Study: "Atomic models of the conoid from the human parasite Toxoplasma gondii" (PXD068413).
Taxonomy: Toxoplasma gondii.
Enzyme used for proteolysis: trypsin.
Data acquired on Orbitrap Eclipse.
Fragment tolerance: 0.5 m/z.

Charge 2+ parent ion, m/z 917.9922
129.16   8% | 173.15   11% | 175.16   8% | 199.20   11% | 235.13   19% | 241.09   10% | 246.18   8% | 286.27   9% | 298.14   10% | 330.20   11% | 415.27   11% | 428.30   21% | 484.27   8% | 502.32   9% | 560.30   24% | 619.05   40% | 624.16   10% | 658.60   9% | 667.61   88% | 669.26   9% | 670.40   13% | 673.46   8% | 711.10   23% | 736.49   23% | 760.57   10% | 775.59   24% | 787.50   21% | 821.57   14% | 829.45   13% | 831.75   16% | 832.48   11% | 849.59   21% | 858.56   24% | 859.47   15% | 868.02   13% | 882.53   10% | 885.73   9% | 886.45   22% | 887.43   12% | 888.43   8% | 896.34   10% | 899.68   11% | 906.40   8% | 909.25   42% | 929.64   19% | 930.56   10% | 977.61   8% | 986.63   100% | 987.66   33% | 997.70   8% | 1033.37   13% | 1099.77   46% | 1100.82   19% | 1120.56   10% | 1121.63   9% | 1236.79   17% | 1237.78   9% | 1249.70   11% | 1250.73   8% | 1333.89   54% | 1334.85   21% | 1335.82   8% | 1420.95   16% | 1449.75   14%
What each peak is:
175.16 → y1
246.18 → y2
560.30 → y6
673.46 → y7
787.50 → y8
858.56 → y9
929.64 → y10
986.63 → y11
1099.77 → y12
1236.79 → y13
619.05 → y13^2+
1333.89 → y14
667.61 → y14^2+
1420.95 → y15
711.10 → y15^2+
775.59 → y16^2+
173.15 → b2
286.27 → b3
415.27 → b4
502.32 → b5
736.49 → b7
849.59 → b8
906.40 → b9
977.61 → b10
484.27 → b5-18
821.57 → a8
909.25 → parent-18^2+
859.47 → y9 iso1
930.56 → y10 iso1
987.66 → y11 iso1
1100.82 → y12 iso1
1237.78 → y13 iso1
1334.85 → y14 iso1
Putative peptide: TALESPHLGAANLGSAVAR (confident)
Mods: none | Formula: C78H131N25O26 | Precursor mass error: +0.1 ppm | Bonds covered: 14 of 18 | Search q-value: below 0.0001 | Protein: Proteophosphoglycan ppg4, related (TGME49_224540, S8F0G0) | Taxon: Toxoplasma gondii | Stretches of unproven order: T1-A2, G14-V17